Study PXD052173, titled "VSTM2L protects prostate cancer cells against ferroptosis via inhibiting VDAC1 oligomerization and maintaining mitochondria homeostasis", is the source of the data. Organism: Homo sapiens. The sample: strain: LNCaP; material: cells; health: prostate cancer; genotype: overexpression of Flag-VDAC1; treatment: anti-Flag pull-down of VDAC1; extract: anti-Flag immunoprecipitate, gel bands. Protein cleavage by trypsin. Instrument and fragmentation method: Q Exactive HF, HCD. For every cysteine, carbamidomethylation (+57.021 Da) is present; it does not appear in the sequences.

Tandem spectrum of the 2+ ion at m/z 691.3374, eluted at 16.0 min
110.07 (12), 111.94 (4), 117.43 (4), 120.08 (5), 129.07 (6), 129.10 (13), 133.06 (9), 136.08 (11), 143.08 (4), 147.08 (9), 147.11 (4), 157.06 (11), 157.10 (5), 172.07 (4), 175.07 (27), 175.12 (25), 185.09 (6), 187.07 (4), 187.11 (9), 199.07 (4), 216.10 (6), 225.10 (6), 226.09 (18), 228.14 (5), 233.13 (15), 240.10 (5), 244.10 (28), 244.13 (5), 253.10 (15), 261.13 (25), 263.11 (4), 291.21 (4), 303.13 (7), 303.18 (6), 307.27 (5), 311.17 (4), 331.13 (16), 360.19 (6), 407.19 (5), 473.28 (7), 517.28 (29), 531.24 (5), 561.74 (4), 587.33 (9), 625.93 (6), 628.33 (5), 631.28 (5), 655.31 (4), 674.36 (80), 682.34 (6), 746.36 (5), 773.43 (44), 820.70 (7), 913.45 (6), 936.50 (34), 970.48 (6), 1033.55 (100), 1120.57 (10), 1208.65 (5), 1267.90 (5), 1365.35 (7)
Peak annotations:
175.12 → y1
303.18 → y2
473.28 → y4
587.33 → y5
674.36 → y6
773.43 → y7
936.50 → y8
1033.55 → y9
517.28 → y9++
175.07 → b2
157.06 → b2-H2O
244.10 → b3-H2O
331.13 → b4-H2O
147.08 → a2
682.34 → prec-H2O++
157.10 → internal-SP-CO
185.09 → internal-SP
187.11 → internal-VS
233.13 → internal-PY-CO
261.13 → internal-PY
360.19 → internal-PYV
136.08 → Imm-Y
Sequences that fit:
#1 SSSSPYVSNAVQR - near certain
Elemental formula: C57H92N18O22
Theoretical neutral mass: 1380.6634 Da
Precursor error: -2.2 ppm
Protein: Angiopoietin-2 (ANGPT2, O15123)
Protein positions: 55-67
Species: Homo sapiens
Residues whose order the peaks leave open: A10-V11